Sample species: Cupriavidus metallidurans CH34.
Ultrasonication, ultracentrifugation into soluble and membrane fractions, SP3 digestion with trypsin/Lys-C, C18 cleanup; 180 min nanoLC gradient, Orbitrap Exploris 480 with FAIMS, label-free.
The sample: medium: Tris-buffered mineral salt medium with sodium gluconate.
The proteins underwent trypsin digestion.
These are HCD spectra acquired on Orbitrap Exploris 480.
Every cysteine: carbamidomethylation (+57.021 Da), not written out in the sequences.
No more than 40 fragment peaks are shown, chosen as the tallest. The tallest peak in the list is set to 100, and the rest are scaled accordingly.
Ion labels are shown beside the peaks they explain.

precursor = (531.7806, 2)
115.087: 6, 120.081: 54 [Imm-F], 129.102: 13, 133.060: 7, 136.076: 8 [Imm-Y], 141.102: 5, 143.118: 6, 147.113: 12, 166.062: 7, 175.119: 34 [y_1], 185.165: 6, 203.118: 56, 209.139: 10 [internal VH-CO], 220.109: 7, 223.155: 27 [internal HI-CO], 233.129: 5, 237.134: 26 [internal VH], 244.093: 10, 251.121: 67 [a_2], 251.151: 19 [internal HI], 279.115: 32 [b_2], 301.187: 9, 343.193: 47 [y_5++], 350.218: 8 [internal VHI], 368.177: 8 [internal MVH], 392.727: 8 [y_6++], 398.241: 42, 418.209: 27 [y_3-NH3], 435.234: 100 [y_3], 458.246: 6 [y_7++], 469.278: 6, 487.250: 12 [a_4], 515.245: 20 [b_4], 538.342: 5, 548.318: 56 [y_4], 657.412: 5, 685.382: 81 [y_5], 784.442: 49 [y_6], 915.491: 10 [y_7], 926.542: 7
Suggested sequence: FMVHIPYR
P(correct): 99%
PTMs: none
Calculated monoisotopic mass: 1061.5481 Da
Mass error: -1.3 ppm
Share of listed intensity explained: 77%
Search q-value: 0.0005
Taxon: Cupriavidus metallidurans
Precursor neutral mass: 1061.547 Da
Residues the ladder does not order: P6-Y7